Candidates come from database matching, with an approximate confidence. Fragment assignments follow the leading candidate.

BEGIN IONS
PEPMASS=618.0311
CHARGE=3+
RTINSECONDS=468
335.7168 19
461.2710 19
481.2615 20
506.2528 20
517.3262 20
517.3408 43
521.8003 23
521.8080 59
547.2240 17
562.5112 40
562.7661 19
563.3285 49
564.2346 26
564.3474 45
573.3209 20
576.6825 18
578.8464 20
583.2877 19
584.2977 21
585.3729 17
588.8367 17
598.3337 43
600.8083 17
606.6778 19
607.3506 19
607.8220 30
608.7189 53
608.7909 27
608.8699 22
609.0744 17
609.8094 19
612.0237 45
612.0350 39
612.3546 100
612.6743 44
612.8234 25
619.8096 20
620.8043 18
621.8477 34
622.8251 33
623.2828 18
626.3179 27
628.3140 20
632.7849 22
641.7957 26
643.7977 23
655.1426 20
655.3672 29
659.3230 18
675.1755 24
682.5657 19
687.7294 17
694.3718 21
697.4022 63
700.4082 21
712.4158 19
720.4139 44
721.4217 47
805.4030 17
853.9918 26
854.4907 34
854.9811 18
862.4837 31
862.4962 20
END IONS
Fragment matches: 461.2710: y4, 598.3337: y5, 697.4022: y6, 712.4158: y13^2, 862.4837: y16^2, 335.7168: b6^2, 521.8003: b10^2, 612.0237: parent-18^3, 612.3546: parent-17^3
Peptide call: KGKDIKGVSEIVHEGKK
Est. probability: 0.90
Modifications: none
Calculated monoisotopic mass: 1851.0578 Da
Error: +7.4 ppm
Matched intensity: 20%
Bonds covered: 7 of 16
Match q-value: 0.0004
Source protein: Fatty acid-binding protein, liver (Fabp1, P12710)
Position in protein: 31-47
Protein's organism: Mus musculus
Observed mass: 1851.071 Da

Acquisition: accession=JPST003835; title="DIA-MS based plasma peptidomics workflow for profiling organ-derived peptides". Source organism: Mus musculus. Conditions of this sample: material: liver; extract: endogenous peptide extract. No protease digestion was performed before the peptides were measured. Mass spectrometer: timsTOF HT.